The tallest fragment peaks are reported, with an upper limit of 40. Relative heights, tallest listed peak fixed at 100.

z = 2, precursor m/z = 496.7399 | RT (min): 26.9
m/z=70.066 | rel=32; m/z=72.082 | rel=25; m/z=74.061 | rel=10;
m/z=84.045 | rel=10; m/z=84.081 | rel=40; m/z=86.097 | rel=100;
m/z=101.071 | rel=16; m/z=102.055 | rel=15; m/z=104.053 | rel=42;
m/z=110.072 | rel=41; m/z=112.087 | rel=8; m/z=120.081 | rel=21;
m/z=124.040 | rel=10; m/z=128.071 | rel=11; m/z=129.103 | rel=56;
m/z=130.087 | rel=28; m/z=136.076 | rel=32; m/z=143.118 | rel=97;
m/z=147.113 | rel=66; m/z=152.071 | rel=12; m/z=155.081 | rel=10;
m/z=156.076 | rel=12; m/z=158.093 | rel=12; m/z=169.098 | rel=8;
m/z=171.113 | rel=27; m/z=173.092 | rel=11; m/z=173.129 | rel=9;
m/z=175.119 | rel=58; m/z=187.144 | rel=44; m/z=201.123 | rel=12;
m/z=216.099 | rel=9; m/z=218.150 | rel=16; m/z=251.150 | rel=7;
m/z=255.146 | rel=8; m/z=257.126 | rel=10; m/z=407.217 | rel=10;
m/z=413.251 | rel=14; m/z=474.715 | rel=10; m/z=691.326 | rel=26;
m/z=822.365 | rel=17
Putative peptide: GIMSQEEAK, probability 0.99
Mods: none | Chemical formula: C40H69N11O16S | Error: +0.8 ppm | Explained intensity: 58% | Backbone bonds with an ion: 4 of 8 | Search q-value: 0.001 | Protein: 6-phosphofructo-2-kinase domain-containing protein (pfkb-1.1, Q9N590) | Residues: 177-185 | Organism: Caenorhabditis elegans
Peak identities: imm. E-H2O 84.045 | imm. K-NH3 84.081 | imm. L/I 86.097 | imm. Q 101.071 | imm. E 102.055 | imm. M 104.053 | y1-H2O 129.103 | y1-NH3 130.087 | a2 143.118 | y1 147.113 | b2 171.113 | y2-NH3 201.123 | internal-SQ 216.099 | y2 218.150 | y6 691.326 | y7 822.365

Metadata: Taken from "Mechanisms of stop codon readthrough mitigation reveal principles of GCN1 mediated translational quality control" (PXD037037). The study's record names Caenorhabditis elegans and Homo sapiens. The study examines how metazoan cells clear proteins made by stop codon readthrough into the 3′UTR, involving the BAG6 chaperone complex and the ribosome collision sensor GCN1. Proteomics covers affinity pull-downs (GFP-Trap interactome and mRNA pull-down of a YFP reporter) from C. elegans and samples from human HEK293 cells. Proteins were proteolysed with trypsin. Recorded with HCD fragmentation (instrument: Q Exactive HF).